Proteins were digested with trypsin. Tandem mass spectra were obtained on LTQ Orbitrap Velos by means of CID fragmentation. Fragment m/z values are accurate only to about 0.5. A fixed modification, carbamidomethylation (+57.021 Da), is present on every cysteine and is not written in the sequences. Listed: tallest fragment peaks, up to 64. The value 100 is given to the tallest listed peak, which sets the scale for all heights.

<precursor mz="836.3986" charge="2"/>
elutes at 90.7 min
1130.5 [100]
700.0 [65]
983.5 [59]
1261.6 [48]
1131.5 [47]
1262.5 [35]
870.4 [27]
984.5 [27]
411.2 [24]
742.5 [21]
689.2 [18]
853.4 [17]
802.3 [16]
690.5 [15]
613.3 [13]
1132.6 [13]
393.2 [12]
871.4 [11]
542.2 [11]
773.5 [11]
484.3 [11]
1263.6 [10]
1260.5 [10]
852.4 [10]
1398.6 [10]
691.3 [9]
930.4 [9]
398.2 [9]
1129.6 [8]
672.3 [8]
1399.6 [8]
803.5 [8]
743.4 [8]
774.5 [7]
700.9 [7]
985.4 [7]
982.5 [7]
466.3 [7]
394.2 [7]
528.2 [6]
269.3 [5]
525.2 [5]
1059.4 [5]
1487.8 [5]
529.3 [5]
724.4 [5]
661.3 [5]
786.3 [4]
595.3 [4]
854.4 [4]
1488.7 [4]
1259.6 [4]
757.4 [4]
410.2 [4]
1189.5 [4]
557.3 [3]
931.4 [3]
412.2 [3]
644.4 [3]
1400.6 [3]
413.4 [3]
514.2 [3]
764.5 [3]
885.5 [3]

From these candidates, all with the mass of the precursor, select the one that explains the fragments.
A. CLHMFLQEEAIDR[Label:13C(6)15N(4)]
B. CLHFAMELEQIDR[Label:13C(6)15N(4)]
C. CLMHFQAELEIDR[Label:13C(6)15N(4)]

Result: A, CLHMFLQEEAIDR[Label:13C(6)15N(4)].

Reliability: very high
Peak identities:
484.3	y4
613.3	y5 +E
742.5	y6 +E
870.4	y7 +Q
983.5	y8 +L
1130.5	y9 +F
1261.6	y10 +M
1398.6	y11 +H
700.0	y11++
411.2	b3 +CLH
542.2	b4 +M
689.2	b5 +F
802.3	b6 +L
930.4	b7 +Q
1059.4	b8 +E
1259.6	b10 +EA
1487.8	b12 +ID
466.3	y4-H2O
595.3	y5-H2O
724.4	y6-H2O
852.4	y7-H2O
853.4	y7-NH3
393.2	b3-H2O
672.3	b5-NH3
514.2	a4
661.3	a5
412.2	b3 iso1
743.4	y6 iso1
803.5	b6 iso1
854.4	y7-NH3 iso1
871.4	y7 iso1
931.4	b7 iso1
984.5	y8 iso1
1131.5	y9 iso1
1262.5	y10 iso1
1399.6	y11 iso1
1488.7	b12 iso1